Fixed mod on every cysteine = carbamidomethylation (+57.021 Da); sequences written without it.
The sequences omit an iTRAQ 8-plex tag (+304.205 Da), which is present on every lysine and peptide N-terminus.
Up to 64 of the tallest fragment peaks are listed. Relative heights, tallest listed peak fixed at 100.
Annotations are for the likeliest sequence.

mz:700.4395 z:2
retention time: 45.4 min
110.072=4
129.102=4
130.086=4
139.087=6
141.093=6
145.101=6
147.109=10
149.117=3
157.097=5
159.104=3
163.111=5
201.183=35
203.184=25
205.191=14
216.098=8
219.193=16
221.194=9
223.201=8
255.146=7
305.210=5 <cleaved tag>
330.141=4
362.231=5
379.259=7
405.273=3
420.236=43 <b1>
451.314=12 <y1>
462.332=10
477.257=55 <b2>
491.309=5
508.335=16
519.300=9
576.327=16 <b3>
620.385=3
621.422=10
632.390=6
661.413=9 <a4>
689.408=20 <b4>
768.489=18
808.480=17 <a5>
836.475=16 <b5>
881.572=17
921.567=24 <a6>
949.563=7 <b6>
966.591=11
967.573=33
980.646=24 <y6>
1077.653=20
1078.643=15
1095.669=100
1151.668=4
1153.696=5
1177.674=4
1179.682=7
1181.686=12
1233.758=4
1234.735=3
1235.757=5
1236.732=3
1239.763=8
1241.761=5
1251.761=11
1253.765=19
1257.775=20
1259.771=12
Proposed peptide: DGVIFLK 95%
Mods: only the fixed ones
Order taken from the database: none

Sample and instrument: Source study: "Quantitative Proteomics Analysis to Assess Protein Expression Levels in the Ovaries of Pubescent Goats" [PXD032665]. This one is from Capra hircus. Proteolysis: trypsin. Instrument = Q Exactive HF.